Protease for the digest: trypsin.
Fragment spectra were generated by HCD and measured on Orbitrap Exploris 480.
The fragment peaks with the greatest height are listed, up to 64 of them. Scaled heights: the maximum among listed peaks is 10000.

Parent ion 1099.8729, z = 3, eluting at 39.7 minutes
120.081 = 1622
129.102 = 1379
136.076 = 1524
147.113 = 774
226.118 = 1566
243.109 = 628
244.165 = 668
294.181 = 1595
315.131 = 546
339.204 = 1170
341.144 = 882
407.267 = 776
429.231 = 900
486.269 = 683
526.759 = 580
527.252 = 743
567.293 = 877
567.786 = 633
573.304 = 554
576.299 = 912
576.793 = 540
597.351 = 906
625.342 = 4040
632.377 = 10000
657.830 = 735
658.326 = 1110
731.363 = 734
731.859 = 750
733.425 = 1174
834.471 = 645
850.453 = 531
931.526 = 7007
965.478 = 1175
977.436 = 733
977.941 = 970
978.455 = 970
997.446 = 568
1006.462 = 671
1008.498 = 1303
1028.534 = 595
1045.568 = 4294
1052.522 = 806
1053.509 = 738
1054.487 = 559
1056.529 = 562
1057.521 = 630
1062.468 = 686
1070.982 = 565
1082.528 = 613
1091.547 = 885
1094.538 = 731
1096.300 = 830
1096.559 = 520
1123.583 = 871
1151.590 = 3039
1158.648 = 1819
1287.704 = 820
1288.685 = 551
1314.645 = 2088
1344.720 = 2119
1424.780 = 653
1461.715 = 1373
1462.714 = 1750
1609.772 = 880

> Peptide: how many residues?
29 residues long.

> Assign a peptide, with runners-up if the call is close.
- TNGRPVPQDSVYFFCNQGEINPTTPQIFK, 99%

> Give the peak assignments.
120.081 = Imm-F; 129.102 = y1-H2O; 136.076 = Imm-Y; 147.113 = y1; 226.118 = int(PQ); 243.109 = int(NQ); 294.181 = y2; 315.131 = int(QGE); 339.204 = int(PQI); 341.144 = int(PQD); 407.267 = y3; 486.269 = int(PQIF); 526.759 = b10²⁺; 567.293 = b11-H2O²⁺; 567.786 = b11-NH3²⁺; 576.299 = b11²⁺; 597.351 = a6; 625.342 = b6; 632.377 = y5; 657.830 = b12²⁺; 658.326 = b12²⁺ isotope; 731.363 = b13²⁺; 731.859 = b13²⁺ isotope; 733.425 = y6; 834.471 = y7; 850.453 = b8; 931.526 = y8; 965.478 = b9; 997.446 = b18-NH3²⁺; 1028.534 = y9-NH3; 1045.568 = y9; 1052.522 = b10; 1123.583 = a11; 1151.590 = b11; 1158.648 = y10; 1287.704 = y11; 1314.645 = b12; 1344.720 = y12; 1461.715 = b13; 1462.714 = b13 isotope